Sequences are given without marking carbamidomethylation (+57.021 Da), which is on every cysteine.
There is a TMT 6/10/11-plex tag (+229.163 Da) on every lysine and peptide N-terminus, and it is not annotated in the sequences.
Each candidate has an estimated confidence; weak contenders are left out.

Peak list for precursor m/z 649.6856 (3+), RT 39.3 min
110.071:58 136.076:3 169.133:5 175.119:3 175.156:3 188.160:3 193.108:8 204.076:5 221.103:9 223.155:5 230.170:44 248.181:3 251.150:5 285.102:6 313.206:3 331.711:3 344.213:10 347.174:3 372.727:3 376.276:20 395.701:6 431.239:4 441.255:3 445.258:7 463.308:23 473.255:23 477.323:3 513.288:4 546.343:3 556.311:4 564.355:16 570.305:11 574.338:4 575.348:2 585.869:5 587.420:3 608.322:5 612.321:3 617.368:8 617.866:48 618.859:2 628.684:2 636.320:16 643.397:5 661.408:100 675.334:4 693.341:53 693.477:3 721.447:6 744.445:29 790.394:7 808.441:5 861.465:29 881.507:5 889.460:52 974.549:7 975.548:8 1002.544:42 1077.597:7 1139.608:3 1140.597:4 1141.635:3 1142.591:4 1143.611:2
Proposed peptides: {"NEYGPVLHM(ox)PTSK": "99%"}
Mods: oxidation on M9
Molecular formula: C81[13C]8H141N19[15N]2O25S
Error: +0.6 ppm
Explained intensity: 77%
Backbone bonds with an ion: 12 of 12
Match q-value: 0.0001
Stretches of unproven order: none
Peak annotations: 376.276 y1; 463.308 y2; 564.355 y3; 661.408 y4; 808.441 y5; 344.213 b1; 473.255 b2; 636.320 b3; 693.341 b4; 790.394 b5; 889.460 b6; 1002.544 b7; 1139.608 b8; 570.305 b8^2; 223.155 y2-18^2; 546.343 y3-18; 643.397 y4-18; 744.445 y5-64; 881.507 y6-64; 675.334 b4-18; 445.258 a2; 608.322 a3; 861.465 a6; 974.549 a7; 251.150 internal-LH; 285.102 internal-HM(ox); 110.071 immonium H; 136.076 immonium Y; 230.170 tag ion; 975.548 a7 isotope

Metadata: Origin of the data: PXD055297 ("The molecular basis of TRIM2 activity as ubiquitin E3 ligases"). Species listed for the study: Homo sapiens and Mus musculus. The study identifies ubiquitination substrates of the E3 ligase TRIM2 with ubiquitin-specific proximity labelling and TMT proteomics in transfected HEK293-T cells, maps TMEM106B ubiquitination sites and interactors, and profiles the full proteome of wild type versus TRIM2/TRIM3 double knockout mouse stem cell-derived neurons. The sample: method: TMT isobaric labelling, high pH reversed-phase fractionation, nanoLC-MS/MS DDA; fraction: fraction 11. Enzyme used for proteolysis: trypsin. Method used for fragmentation: HCD.